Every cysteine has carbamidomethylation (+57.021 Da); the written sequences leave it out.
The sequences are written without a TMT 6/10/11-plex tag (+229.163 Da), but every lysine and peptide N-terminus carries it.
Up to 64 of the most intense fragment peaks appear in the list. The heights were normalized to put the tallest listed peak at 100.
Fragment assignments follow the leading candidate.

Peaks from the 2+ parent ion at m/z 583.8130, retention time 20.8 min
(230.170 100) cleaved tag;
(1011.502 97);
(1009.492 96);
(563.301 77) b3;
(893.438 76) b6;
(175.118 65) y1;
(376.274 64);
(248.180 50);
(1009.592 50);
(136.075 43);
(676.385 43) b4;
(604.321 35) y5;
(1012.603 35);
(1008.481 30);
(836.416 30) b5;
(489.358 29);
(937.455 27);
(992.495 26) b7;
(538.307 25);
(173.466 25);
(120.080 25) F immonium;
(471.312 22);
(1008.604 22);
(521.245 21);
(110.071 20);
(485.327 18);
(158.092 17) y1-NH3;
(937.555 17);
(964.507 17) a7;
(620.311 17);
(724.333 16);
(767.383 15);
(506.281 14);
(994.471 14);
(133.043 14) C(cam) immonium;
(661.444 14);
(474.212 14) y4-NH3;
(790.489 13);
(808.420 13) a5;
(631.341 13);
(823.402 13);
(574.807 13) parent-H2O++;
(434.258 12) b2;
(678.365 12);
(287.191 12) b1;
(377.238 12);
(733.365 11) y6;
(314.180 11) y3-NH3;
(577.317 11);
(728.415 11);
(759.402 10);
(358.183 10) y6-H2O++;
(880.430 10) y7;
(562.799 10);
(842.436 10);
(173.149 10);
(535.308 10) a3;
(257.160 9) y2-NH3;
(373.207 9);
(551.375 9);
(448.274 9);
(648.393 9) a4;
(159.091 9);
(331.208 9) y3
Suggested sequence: GFEICGVR [99%]
PTMs: only the fixed ones; Error: -0.2 ppm; Explained intensity: 41%; Bond coverage: 7 of 7; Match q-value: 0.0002; Source protein: DUF4484 domain-containing protein (CTHT_0070200, G0SHJ1); Location: 642-649; Residues the ladder does not order: none

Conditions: Material from Thermochaetoides thermophila was analysed. Experimental condition: strain: CGMCC 3.17990; material: mycelium; medium: CCM medium; time: 3 days growth; temperature: 30, 50 and 55 °C mixed in one TMT set; fraction: 9. Protein cleavage by trypsin. Instrument and fragmentation method: Q Exactive Plus, HCD.